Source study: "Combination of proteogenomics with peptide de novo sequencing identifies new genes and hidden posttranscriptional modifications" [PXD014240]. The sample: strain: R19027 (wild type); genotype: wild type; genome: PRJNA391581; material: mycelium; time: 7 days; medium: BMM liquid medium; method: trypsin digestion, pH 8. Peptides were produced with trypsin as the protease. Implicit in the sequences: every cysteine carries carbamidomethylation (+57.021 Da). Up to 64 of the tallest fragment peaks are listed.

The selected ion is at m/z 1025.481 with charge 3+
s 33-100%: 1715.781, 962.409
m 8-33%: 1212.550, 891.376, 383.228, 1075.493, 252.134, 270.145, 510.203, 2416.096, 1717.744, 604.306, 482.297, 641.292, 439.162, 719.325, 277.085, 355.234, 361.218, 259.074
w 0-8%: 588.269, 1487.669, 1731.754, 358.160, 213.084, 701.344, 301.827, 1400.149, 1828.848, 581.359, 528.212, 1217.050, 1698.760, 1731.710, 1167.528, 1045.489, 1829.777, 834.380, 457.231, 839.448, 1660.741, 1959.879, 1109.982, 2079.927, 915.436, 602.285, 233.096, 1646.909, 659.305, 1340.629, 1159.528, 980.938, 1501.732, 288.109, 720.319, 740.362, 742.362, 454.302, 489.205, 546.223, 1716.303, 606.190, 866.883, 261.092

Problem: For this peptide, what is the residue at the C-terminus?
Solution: Residue: arginine (R).

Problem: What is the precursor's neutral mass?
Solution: Multiplying (m/z − 1.00728) by 3 gives a neutral mass of 3073.421 Da.

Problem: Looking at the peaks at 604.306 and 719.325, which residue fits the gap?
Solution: A gap of 115.019 fits aspartate (D), residue mass 115.027.

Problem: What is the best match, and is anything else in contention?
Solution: EM(ox)PTAIVVEEMIPMFQHLAGDDQDSVR, 0.99

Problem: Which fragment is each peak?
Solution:
* 361.218 = y3
* 604.306 = y5
* 719.325 = y6
* 891.376 = y8
* 962.409 = y9
* 1075.493 = y10
* 1212.550 = y11
* 1340.629 = y12
* 1487.669 = y13
* 1715.781 = y15
* 1828.848 = y16
* 1959.879 = y17
* 2416.096 = y21
* 277.085 = b2
* 546.223 = b5
* 659.305 = b6
* 1698.760 = y15-17
* 213.084 = b2-64
* 259.074 = b2-18
* 528.212 = b5-18
* 641.292 = b6-18
* 740.362 = b7-18
* 839.448 = b8-18
* 252.134 = internal-PTA-18
* 270.145 = internal-PTA
* 358.160 = internal-VEE
* 383.228 = internal-PTAI
* 482.297 = internal-PTAIV
* 581.359 = internal-PTAIVV

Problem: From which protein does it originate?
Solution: Protein phosphatase PP2A regulatory subunit A (SMACR_01919, A0A8S8ZHQ9), residues 196 to 222.

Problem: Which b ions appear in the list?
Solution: b2, b5 and b6.